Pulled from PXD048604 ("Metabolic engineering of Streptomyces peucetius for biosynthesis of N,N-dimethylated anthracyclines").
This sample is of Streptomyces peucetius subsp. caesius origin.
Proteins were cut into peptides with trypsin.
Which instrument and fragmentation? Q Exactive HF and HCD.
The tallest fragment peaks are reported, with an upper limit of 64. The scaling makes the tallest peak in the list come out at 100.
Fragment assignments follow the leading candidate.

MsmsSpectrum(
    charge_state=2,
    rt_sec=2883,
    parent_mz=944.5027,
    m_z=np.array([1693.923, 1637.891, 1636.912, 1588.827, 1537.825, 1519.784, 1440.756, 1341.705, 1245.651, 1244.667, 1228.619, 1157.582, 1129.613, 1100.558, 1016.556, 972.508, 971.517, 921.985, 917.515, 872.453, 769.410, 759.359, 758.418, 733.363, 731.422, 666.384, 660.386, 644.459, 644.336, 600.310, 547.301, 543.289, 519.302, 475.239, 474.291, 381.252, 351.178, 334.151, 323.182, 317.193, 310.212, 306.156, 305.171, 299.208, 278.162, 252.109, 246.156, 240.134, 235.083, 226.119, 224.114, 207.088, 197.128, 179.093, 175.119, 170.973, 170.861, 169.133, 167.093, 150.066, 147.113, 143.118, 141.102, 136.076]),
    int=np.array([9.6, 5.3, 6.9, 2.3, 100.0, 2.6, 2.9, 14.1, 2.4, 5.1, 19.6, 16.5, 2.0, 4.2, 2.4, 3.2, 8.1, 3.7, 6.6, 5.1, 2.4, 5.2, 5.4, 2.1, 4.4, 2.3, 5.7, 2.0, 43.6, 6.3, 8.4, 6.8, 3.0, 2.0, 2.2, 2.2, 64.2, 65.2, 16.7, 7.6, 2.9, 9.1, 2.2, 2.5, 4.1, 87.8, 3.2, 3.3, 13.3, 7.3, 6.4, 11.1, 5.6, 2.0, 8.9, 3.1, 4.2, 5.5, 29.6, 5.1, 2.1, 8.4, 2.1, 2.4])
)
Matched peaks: 167.093 a1, 169.133 VP-CO internal, 175.119 y1, 197.128 VP internal, 224.114 a2, 246.156 y2, 252.109 b2, 310.212 PVL internal, 317.193 y3, 323.182 a3, 351.178 b3, 381.252 PVLA internal, 519.302 a5, 543.289 y5, 547.301 b5, 644.336 y6, 660.386 b6, 731.422 b7, 759.359 y7, 769.410 y15++, 872.453 y8, 971.517 y9, 1016.556 b10, 1100.558 y10, 1157.582 y11, 1228.619 y12, 1244.667 b12, 1341.705 y13, 1440.756 y14, 1537.825 y15, 1636.912 y16, 1693.923 y17
Rank 1: (+57.02)-HGVPVLAGEVIDTPEAAR (70%); or H(+57.02)GVPVLAGEVIDTPEAAR (20%)
Positional isomers that this scan does not fully resolve.
Taxon: Streptomyces peucetius
Measured neutral mass: 1886.991 Da